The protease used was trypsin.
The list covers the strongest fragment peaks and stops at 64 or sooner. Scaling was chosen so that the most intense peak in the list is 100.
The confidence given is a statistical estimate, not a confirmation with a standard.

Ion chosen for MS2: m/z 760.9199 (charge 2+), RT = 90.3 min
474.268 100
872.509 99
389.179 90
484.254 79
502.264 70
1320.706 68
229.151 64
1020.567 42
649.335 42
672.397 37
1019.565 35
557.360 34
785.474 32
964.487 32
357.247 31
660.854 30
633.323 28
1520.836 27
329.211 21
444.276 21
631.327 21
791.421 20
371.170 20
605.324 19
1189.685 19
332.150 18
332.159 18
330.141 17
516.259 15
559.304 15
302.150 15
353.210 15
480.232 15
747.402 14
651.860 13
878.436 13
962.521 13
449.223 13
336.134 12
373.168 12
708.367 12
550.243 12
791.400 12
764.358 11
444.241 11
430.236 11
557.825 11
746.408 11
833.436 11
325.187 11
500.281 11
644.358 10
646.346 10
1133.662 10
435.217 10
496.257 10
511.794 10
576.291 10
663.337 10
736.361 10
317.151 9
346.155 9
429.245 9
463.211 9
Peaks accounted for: 229.151 is y2, 302.150 is int(IMG), 332.159 is b3, 357.247 is y3, 371.170 is b4-H2O, 389.179 is b4, 444.241 is int(DLSK), 444.276 is y4, 463.211 is int(FSLD), 474.268 is a5, 484.254 is b5-H2O, 502.264 is b5, 557.360 is y5, 557.825 is y10-H2O++, 631.327 is b6-H2O, 649.335 is b6, 651.860 is y12-H2O++, 660.854 is y12++, 672.397 is y6, 708.367 is a7, 736.361 is b7, 785.474 is y7, 872.509 is y8, 964.487 is b9, 1019.565 is y9, 1020.567 is y9 13C, 1189.685 is y11, 1320.706 is y12
Best candidate: SIMGIFSLDLSKPI
Reliability: near certain, 99%
Alternatives: n/a
Molecular formula: C70H117N15O20S
Monoisotopic mass: 1519.8320 Da
Matched intensity: 69%
Backbone bonds with an ion: 11 of 13
Measured neutral mass: 1519.825 Da
Specificity: one end was not made by the enzyme
Stretches of unproven order: S1-I2, P13-I14